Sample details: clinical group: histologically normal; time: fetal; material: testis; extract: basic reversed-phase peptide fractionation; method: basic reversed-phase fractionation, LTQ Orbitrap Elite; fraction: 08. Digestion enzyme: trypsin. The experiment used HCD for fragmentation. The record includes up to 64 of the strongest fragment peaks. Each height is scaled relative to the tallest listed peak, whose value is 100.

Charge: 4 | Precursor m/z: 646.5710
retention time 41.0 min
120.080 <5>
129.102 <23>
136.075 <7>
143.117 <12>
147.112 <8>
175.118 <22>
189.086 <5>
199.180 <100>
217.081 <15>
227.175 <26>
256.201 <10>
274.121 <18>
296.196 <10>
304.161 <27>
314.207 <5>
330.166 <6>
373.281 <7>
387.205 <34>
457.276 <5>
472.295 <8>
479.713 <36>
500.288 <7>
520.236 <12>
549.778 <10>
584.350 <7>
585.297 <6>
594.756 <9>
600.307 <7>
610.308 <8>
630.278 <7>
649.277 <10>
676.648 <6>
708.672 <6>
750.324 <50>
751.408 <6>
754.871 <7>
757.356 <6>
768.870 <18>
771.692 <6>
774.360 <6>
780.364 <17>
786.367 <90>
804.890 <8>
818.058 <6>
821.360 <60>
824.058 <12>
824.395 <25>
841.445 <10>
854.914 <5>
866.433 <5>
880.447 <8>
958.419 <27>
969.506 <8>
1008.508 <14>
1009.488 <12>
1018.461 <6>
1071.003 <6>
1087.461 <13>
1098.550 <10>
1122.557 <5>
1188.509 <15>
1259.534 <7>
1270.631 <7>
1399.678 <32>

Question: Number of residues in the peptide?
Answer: It contains 22 residues.

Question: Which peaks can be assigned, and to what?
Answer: 175.118 (y1+) | 304.161 (y2+) | 520.236 (y4+) | 649.277 (y5+) | 750.324 (y6+) | 821.360 (y7+) | 958.419 (y8+) | 479.713 (y8++) | 1087.461 (y9+) | 1188.509 (y10+) | 594.756 (y10++) | 1259.534 (y11+) | 630.278 (y11++) | 676.648 (y17+++) | 1071.003 (y18++) | 757.356 (y19+++) | 786.367 (y20+++) | 824.058 (y21+++) | 227.175 (b2+) | 314.207 (b3+) | 296.196 (b3-H2O+) | 199.180 (a2+) | 189.086 (internal SE-CO) | 217.081 (internal SE) | 330.166 (internal ISE) | 824.395 (y21+++ isotope)

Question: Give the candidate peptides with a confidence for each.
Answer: IISEINRLQQEATEHATESEER
Match confidence: 99%

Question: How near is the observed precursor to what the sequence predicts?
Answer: The deviation from the calculated m/z of 646.5716 is -0.9 ppm.

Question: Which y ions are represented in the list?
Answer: y1, y2, y4, y5, y6, y7, y8, y9, y10, y11, y17, y18, y19, y20 and y21.

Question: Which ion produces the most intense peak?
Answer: Peak m/z 199.180 -> a2+: the first 2 residues (II), charge 1+, minus CO.

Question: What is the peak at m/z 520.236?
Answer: Peak at m/z 520.236, assigned y4+: the last 4 residues (SEER), charge 1+.